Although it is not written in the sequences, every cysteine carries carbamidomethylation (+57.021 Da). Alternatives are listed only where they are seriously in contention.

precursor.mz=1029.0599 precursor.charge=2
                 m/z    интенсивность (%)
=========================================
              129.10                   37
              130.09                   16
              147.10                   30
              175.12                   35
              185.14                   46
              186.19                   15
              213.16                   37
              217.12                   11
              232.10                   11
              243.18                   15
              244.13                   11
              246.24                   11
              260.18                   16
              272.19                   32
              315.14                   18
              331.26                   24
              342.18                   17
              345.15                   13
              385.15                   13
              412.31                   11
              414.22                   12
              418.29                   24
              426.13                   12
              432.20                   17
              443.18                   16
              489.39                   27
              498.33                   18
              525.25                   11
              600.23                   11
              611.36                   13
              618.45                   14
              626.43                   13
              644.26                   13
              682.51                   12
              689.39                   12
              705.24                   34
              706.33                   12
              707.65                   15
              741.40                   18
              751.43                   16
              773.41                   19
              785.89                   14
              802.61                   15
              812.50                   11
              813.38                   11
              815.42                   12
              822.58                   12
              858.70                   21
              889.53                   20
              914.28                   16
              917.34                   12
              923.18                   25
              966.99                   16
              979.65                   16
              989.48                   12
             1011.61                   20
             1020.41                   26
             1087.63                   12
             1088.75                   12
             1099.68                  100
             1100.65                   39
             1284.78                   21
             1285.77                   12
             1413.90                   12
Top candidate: VIESSQEGKPISLAEASAIK
Conf.: 99%
Modifications: none
Precursor error: +0.0 ppm
Measured neutral mass: 2056.105 Da
Order not fixed by the main ion series: S4-Q6, G8-K9, P10-I11
Peak assignments:
147.10	y1
260.18	y2
331.26	y3
418.29	y4
489.39	y5
618.45	y6
689.39	y7
802.61	y8
889.53	y9
1099.68	y11
1284.78	y13
1413.90	y14
707.65	y14++
858.70	y17++
923.18	y18++
979.65	y19++
213.16	b2
342.18	b3
644.26	b6
773.41	b7
129.10	y1-H2O
243.18	y2-NH3
498.33	b5-H2O
626.43	b6-H2O
812.50	b8-H2O
185.14	a2
1100.65	y11 iso1
1285.77	y13 iso1

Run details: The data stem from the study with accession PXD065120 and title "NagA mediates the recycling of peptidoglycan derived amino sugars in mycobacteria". The sample derives from Mycolicibacterium smegmatis. Conditions of this sample: material: whole cells; medium: Middlebrook 7H9; time: mid-exponential phase (OD600 0.8); genotype: wild type. The proteins underwent trypsin digestion. Spectrometer: Orbitrap Fusion. Low-resolution MS/MS; allow 0.5 m/z on fragment masses.